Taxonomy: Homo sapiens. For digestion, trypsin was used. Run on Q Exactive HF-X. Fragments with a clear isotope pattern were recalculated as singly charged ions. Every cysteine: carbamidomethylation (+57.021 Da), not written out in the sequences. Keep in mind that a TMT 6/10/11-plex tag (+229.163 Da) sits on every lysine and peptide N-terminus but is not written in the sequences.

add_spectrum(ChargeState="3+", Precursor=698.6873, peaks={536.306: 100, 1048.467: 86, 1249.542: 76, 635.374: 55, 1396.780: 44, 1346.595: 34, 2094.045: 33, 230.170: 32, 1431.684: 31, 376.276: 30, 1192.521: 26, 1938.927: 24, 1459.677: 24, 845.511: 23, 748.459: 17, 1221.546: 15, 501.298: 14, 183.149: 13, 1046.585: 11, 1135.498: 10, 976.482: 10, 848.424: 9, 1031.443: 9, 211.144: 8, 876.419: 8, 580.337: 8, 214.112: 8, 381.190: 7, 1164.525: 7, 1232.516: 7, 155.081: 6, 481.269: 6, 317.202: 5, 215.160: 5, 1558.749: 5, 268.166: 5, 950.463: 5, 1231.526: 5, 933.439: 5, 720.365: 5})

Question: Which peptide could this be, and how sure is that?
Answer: RDSCQGDSGGPLVCK
Est. probability: 99%

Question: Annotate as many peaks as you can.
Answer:
155.081 → internal GP
183.149 → internal PL-CO
211.144 → internal PL
230.170 → cleaved tag
268.166 → internal GPL
376.276 → y1
501.298 → b2
536.306 → y2
635.374 → y3
748.459 → y4
845.511 → y5
848.424 → a5
876.419 → b5
933.439 → b6
1031.443 → b7-NH3
1046.585 → y8
1048.467 → b7
1135.498 → b8
1164.525 → a9
1192.521 → b9
1221.546 → a10
1231.526 → b10-H2O
1232.516 → b10-NH3
1249.542 → b10
1346.595 → b11
1431.684 → a12
1459.677 → b12
1558.749 → b13
2094.045 → parent